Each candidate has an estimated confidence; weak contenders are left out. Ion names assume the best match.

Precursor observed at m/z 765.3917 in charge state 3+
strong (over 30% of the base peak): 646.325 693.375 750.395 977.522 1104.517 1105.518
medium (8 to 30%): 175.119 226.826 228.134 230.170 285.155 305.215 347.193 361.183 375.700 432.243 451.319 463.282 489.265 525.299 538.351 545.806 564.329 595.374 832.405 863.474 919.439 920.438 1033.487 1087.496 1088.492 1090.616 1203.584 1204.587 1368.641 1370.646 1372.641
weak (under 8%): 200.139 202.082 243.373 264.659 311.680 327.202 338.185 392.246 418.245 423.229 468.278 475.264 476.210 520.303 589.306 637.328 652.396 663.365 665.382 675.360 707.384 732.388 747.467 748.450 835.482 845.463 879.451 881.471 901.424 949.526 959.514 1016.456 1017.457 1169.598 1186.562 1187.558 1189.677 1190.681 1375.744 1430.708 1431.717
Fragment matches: 175.12 is y(1) +R | 475.26 is y(4) +SNV | 589.31 is y(5) +N | 646.33 is y(6) +G | 832.41 is y(7) +W | 919.44 is y(8) +S | 1033.49 is y(9) +N | 1104.52 is y(10) +A | 1203.58 is y(11) +V | 1430.71 is y(13) +NL | 463.28 is b(2) +(+304.21)-GT | 564.33 is b(3) +T | 693.38 is b(4) +E | 750.40 is b(5) +G | 863.47 is b(6) +I | 977.52 is b(7) +N | 1090.62 is b(8) +L | 1189.68 is b(9) +V | 901.42 is y(8)-H2O | 1016.46 is y(9)-NH3 | 1087.50 is y(10)-NH3 | 1186.56 is y(11)-NH3 | 675.36 is b(4)-H2O | 732.39 is b(5)-H2O | 845.46 is b(6)-H2O | 959.51 is b(7)-H2O | 665.38 is a(4) | 835.48 is a(6) | 949.53 is a(7) | 200.14 is int(IN-CO) | 202.08 is int(NS) | 228.13 is int(IN) | 285.16 is int(GIN) | 327.20 is int(NLV) | 305.22 is tag ion | 920.44 is y(8) isotope | 1017.46 is y(9)-NH3 isotope | 1088.49 is y(10)-NH3 isotope | 1105.52 is y(10) isotope | 1187.56 is y(11)-NH3 isotope | 1190.68 is b(9) isotope | 1204.59 is y(11) isotope | 1431.72 is y(13) isotope
Suggested sequence: (+304.21)-GTTEGINLVANSWGNSNVR picked at isotope +1
Confidence: fair, 75%
Runners-up: (+304.21)-GTTEGINLVAN(+0.98)SWGNSNVR (speculative, 5%)
A deamidated peptide is hard to tell from a heavier isotope of the unmodified one.
Precursor neutral mass: 2293.153 Da (M+1 peak)

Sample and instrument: Digest: trypsin. The instrument was Orbitrap Fusion Lumos.